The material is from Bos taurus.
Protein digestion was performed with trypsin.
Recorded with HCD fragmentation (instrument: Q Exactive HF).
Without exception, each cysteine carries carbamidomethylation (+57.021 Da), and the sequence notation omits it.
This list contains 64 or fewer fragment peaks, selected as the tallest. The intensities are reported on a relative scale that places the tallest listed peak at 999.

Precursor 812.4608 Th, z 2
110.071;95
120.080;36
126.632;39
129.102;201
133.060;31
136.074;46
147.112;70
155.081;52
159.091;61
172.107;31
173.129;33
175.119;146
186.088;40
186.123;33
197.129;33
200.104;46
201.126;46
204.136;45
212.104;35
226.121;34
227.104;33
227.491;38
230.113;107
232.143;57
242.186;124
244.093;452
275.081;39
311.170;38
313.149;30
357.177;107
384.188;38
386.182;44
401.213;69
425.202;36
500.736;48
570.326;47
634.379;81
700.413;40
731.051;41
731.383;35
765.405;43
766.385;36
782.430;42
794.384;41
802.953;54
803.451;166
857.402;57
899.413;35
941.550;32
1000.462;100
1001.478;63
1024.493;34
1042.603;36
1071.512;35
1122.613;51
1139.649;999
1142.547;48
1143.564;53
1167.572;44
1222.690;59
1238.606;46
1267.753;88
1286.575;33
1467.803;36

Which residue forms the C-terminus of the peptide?
Residue: arginine (R).

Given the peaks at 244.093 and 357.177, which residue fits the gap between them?
Delta = 113.084; match: leucine or isoleucine (L/I) (residue mass 113.084).

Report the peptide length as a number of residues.
14 amino acid residues.

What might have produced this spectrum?
* DQLKPTQLLQNVAR [99%]

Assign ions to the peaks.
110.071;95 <unknown>
120.080;36 <unknown>
126.632;39 <unknown>
129.102;201 <unknown>
133.060;31 <unknown>
136.074;46 <unknown>
147.112;70 <unknown>
155.081;52 <unknown>
159.091;61 <unknown>
172.107;31 <unknown>
173.129;33 <unknown>
175.119;146 <y1>
186.088;40 <unknown>
186.123;33 <unknown>
197.129;33 <unknown>
200.104;46 <unknown>
201.126;46 <unknown>
204.136;45 <unknown>
212.104;35 <internal TQ-H2O>
226.121;34 <unknown>
227.104;33 <unknown>
227.491;38 <unknown>
230.113;107 <internal TQ>
232.143;57 <unknown>
242.186;124 <internal LK>
244.093;452 <b2>
275.081;39 <unknown>
311.170;38 <unknown>
313.149;30 <unknown>
357.177;107 <b3>
384.188;38 <unknown>
386.182;44 <unknown>
401.213;69 <unknown>
425.202;36 <unknown>
500.736;48 <unknown>
570.326;47 <y10 2+>
634.379;81 <y11 2+>
700.413;40 <y6>
731.051;41 <unknown>
731.383;35 <unknown>
765.405;43 <unknown>
766.385;36 <unknown>
782.430;42 <unknown>
794.384;41 <unknown>
802.953;54 <unknown>
803.451;166 <precursor-H2O 2+>
857.402;57 <unknown>
899.413;35 <unknown>
941.550;32 <y8>
1000.462;100 <unknown>
1001.478;63 <unknown>
1024.493;34 <unknown>
1042.603;36 <y9>
1071.512;35 <unknown>
1122.613;51 <y10-NH3>
1139.649;999 <y10>
1142.547;48 <unknown>
1143.564;53 <unknown>
1167.572;44 <unknown>
1222.690;59 <unknown>
1238.606;46 <unknown>
1267.753;88 <y11>
1286.575;33 <unknown>
1467.803;36 <unknown>